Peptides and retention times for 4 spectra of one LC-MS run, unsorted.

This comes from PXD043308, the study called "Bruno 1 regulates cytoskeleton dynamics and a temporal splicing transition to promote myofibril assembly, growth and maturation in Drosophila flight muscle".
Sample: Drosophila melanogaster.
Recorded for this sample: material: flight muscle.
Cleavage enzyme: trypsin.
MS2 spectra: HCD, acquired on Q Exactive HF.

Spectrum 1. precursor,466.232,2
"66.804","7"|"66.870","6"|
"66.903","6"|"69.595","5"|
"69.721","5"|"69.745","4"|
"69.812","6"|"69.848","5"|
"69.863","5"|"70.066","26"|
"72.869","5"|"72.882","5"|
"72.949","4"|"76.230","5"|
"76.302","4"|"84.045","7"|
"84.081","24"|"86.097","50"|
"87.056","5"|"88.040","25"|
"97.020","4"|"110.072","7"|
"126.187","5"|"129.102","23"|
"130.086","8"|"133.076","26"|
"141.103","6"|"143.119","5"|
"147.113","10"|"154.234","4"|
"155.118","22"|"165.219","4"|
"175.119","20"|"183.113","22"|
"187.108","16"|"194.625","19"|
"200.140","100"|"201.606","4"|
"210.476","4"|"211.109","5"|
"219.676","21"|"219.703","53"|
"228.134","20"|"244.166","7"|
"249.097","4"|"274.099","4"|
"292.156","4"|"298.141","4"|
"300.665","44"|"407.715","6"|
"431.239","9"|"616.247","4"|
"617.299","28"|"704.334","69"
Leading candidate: NLSGEQQR 90%
Peaks accounted for:
y1: 175.119
y3: 431.239
y5: 617.299
y6: 704.334
b2: 228.134
b2-NH3: 211.109
b3-NH3: 298.141
a1: 87.056
a2: 200.140
imm E-H2O: 84.045
imm L/I: 86.097
tR = 17.3 min

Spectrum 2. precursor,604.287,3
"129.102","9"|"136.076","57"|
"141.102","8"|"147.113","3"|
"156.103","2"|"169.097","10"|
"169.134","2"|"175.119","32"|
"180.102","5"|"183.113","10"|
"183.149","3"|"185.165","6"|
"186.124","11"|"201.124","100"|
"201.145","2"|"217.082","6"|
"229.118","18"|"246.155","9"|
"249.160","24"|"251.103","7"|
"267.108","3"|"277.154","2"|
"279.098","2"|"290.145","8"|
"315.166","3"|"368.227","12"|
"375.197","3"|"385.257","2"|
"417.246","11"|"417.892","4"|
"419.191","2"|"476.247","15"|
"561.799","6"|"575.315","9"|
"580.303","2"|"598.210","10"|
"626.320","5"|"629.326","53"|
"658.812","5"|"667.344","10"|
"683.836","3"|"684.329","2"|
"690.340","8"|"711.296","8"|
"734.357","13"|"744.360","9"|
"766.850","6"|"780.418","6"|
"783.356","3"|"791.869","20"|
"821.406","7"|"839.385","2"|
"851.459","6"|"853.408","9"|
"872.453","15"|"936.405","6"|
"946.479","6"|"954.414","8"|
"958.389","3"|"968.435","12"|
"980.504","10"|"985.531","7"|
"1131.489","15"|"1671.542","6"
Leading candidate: DLDTDEHIKDPIEDR 99%
Peaks accounted for:
y1: 175.119
y2: 290.145
y3: 419.191
y5: 629.326
y5^2+: 315.166
y7: 872.453
y8: 985.531
y9^2+: 561.799
y10^2+: 626.320
y11^2+: 683.836
y12^2+: 734.357
y13^2+: 791.869
b2: 229.118
y13-NH3^2+: 783.356
a2: 201.124
internal DT: 217.082
internal EH: 267.108
tR = 46.9 min

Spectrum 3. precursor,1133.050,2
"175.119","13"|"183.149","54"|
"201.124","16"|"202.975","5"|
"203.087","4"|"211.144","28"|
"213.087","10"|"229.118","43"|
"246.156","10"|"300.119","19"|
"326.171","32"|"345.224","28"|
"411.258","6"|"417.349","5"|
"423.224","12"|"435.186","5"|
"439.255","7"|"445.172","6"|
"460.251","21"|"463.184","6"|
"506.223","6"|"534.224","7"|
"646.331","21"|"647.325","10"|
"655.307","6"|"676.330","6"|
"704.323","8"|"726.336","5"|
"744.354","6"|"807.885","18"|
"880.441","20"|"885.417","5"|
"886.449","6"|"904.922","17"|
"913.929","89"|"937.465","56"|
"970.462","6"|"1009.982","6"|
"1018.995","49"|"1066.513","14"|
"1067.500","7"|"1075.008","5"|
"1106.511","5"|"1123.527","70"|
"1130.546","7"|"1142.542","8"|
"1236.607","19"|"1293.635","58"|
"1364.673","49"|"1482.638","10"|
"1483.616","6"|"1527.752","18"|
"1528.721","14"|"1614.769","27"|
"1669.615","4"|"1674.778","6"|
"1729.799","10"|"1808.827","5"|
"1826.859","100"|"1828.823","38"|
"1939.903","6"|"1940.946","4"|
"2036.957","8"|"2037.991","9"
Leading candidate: VEPLPDSYAGLGEGPHWDVAR 99%
Peaks accounted for:
y1: 175.119
y2: 246.156
y3: 345.224
y4: 460.251
y5: 646.331
y7: 880.441
y8: 937.465
y9: 1066.513
y10: 1123.527
y11: 1236.607
y12: 1293.635
y12^2+: 647.325
y13: 1364.673
y14: 1527.752
y15: 1614.769
y15^2+: 807.885
y16: 1729.799
y17: 1826.859
y17^2+: 913.929
y18^2+: 970.462
y19^2+: 1018.995
b2: 229.118
b3: 326.171
b4: 439.255
y10-NH3: 1106.511
y17-H2O: 1808.827
y17-H2O^2+: 904.922
y19-H2O^2+: 1009.982
y20-NH3^2+: 1075.008
a2: 201.124
a4: 411.258
internal PL-CO: 183.149
internal PL: 211.144
internal PD: 213.087
internal PDS: 300.119
internal PLPD: 423.224
internal PDSY: 463.184
tR = 61.3 min

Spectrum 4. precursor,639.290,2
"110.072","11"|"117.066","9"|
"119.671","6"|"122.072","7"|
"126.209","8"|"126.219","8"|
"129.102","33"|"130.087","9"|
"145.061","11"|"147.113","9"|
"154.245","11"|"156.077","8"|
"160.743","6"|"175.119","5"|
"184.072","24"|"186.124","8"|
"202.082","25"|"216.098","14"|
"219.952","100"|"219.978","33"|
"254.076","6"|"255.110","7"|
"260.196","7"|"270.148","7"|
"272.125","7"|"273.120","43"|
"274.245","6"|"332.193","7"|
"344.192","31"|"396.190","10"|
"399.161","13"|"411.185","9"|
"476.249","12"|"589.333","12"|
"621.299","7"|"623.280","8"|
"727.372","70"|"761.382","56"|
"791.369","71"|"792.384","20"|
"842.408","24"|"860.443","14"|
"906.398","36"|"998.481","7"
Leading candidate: SGAGVDPATAM[Oxidation]ER 90%
Peaks accounted for:
y1: 175.119
y5: 623.280
y7: 791.369
y7^2+: 396.190
y8: 906.398
b2: 145.061
b3: 216.098
b4: 273.120
y7-CH4SO: 727.372
b4-H2O: 255.110
a2: 117.066
internal GVD: 272.125
tR = 33.3 min